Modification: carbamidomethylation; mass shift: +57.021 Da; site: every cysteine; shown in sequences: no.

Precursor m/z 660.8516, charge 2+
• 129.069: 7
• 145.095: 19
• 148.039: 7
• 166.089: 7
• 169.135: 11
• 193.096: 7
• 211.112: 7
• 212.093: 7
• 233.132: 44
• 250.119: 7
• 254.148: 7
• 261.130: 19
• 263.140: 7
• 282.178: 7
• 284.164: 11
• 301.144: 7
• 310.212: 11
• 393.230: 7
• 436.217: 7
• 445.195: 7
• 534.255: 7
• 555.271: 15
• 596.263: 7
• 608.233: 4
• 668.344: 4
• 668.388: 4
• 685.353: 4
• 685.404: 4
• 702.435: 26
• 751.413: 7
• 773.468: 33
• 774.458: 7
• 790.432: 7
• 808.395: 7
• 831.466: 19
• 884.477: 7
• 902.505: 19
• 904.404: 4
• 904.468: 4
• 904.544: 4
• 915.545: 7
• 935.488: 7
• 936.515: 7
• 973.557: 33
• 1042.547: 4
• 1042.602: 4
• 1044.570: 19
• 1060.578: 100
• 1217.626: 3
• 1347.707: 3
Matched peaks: y3 +FAR = 393.230, y6 +PVI = 702.435, y7 +A = 773.468, y8 +E = 902.505, y9 +A = 973.557, y10 +S = 1060.578, b2 +M[+15.9949]I = 261.130, y6-NH3 = 685.404, y10-H2O = 1042.547, b3-CH4SO = 284.164, a2 = 233.132
ID: M[+15.9949]ISAEAPVIFAR
Confidence: firm
Molecular formula: C59H97N15O17S; Precursor mass error: -1.6 ppm; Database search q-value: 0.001; Protein: Nuclear transcription factor Y subunit C-3-like (LOC101508013, A0A1S2XUA5); Residues: 119-130

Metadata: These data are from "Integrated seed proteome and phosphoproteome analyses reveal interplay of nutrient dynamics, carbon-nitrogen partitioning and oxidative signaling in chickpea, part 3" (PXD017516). Sampled organism(s): Cicer arietinum. Peptides were generated by digestion with trypsin. These spectra were measured on TripleTOF 6600.